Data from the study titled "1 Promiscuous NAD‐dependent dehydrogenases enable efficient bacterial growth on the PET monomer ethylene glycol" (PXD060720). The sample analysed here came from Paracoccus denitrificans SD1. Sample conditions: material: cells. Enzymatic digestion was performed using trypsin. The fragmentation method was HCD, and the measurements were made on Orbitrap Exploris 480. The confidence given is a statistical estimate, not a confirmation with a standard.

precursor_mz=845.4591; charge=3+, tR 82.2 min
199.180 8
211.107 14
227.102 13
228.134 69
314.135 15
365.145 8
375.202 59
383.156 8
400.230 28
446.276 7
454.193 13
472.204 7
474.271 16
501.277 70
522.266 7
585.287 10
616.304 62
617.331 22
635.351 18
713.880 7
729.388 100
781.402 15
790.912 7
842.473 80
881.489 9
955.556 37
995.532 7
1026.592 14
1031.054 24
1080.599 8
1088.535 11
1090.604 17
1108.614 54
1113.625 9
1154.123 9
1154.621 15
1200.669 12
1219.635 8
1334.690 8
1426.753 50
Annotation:
- b2-NH3, 211.107
- internal PE, 227.102
- b2, 228.134
- internal PES, 314.135
- b3, 375.202
- y4, 400.230
- a4, 446.276
- internal PESSA, 472.204
- b4, 474.271
- y5, 501.277
- internal PISHS, 522.266
- internal PESSAL, 585.287
- y6, 616.304
- internal PISHSI, 635.351
- y14++, 713.880
- y7, 729.388
- b15-H2O++, 781.402
- y8, 842.473
- y9, 955.556
- b9, 995.532
- y10, 1026.592
- y20++, 1031.054
- b10-H2O, 1090.604
- b10, 1108.614
- y11, 1113.625
- y22++, 1154.123
- y22++ iso1, 1154.621
- y14, 1426.753
What it could be:
1. VQFVPISHSIPESSALIIDTPAGR (prob. 99%)
Modified residues: none
Monoisotopic mass: 2533.3540 Da
Precursor error: +0.6 ppm
Share of listed intensity explained: 87%
Cleavages seen: 13 of 23
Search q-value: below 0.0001
Protein match: Beta-lactamase domain protein (Pden_2228, A1B476)
Location: 136-159